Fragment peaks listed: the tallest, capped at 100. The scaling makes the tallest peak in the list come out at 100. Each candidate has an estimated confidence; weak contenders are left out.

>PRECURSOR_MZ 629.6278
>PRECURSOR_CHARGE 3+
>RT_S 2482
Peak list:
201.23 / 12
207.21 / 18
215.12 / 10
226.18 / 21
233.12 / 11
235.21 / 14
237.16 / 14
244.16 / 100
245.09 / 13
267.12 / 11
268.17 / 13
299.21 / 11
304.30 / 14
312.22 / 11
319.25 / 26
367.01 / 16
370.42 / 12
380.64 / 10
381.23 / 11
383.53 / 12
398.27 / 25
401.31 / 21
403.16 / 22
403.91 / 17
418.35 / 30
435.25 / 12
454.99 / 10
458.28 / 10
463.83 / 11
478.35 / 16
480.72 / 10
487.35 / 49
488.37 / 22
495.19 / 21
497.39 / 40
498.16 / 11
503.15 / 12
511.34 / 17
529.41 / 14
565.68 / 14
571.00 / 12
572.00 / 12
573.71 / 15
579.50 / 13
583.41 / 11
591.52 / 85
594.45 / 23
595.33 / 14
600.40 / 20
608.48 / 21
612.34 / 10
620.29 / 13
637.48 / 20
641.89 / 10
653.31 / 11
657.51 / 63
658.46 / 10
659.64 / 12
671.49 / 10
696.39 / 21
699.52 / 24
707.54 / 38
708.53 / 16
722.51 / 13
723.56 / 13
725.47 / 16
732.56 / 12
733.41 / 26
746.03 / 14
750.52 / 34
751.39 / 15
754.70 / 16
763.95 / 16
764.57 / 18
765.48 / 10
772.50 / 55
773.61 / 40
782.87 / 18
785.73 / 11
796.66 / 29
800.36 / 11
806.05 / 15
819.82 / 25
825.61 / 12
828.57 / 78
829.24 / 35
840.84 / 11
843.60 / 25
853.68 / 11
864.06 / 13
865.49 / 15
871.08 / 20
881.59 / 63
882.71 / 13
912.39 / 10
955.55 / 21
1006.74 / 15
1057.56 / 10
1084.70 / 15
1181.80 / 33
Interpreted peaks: 244.16 [y2 or a3]; 319.25 [b6^2]; 487.35 [y4]; 583.41 [y5-17]; 600.40 [y5]; 637.48 [b6]; 657.51 [y6]; 658.46 [y6 13C]; 722.51 [a7]; 750.52 [b7]; 751.39 [b7 13C]; 772.50 [y7]; 843.60 [y8]; 871.08 [b16^2]; 881.59 [b8]; 882.71 [b8 13C]
Best candidate: GVDNHNLMYADGLDKPQ
Conf.: near certain
Mods: none; Calculated mass: 1885.8629 Da; Mass error: -0.7 ppm; Backbone bonds with an ion: 9 of 16; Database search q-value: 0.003; Stretches of unproven order: G1-N6, D14-P16

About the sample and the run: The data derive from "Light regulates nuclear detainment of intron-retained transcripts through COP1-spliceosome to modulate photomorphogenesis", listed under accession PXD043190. Sampled organism(s): Arabidopsis thaliana. Conditions of this sample: genotype: DCS4 overexpression (Flag tag); treatment: immunoprecipitation bait DCS4 (Flag tag). Proteolysis: trypsin. Measured on Orbitrap Fusion (HCD). MS2 resolution: low (0.5 m/z tolerance).